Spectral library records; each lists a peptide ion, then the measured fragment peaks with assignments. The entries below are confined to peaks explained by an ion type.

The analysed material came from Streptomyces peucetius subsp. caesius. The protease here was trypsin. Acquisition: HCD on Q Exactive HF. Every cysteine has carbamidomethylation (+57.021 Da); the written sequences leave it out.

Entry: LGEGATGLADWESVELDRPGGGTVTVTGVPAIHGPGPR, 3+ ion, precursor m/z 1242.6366
287.136 11 internal GATG
315.129 14 internal GEGA
466.235 10 y5-NH3
483.265 24 y5
511.251 24 b6-H2O
568.272 29 b7-H2O
620.323 15 y6
671.375 11 y14-NH3++
681.360 18 b8-H2O
699.375 16 b8
752.394 11 b9-H2O
885.444 13 b10
901.501 100 y9
992.052 49 y21++
1049.561 14 y22++
1057.597 26 y11
1106.115 15 y23++
1158.637 43 y12
1170.627 30 y24++
1257.706 11 y13
1263.681 42 y26++
1328.202 30 y27++
1358.751 17 y14
1421.239 44 y28++
1478.754 46 y29++
1514.275 62 y30++
1570.810 15 y31++
1599.323 39 y32++
1649.843 20 y33++
1826.989 9 y20
Confidence: very high, 99%

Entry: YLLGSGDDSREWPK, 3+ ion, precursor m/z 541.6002
129.102 45 y1-H2O
136.076 100 imm Y
143.118 8 internal LG-CO
147.113 10 y1
159.092 7 imm W
171.113 14 internal LG
226.156 8 y2-H2O
244.166 29 y2
249.160 53 a2
277.154 14 b2
588.771 6 y10++
617.278 13 y11++
673.819 13 y12++
1233.548 6 y11
Confidence: very high, 99%

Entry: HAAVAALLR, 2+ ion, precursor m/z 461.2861
72.082 33 imm V
86.097 32 imm L/I
110.072 100 imm H
112.087 6 imm R-NH3
158.092 6 y1-NH3
175.120 36 y1
181.109 32 a2
209.104 56 b2
262.130 10 b3-H2O
280.141 8 b3
452.280 4 precursor-H2O++
543.359 8 y5
642.432 11 y6
713.468 30 y7
784.505 20 y8
Confidence: very high, 99%

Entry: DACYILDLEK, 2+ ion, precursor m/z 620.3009
86.097 73 imm L/I
129.103 32 y1-H2O
133.043 100 imm C(cam)
136.076 54 imm Y
147.113 21 y1
159.077 55 a2
187.071 22 b2
258.145 18 y2-H2O
276.157 14 y2
342.204 18 internal ILD
347.103 34 b3
389.237 19 y3
504.267 32 y4
617.351 44 y5
730.433 38 y6
893.502 42 y7
Confidence: very high, 99%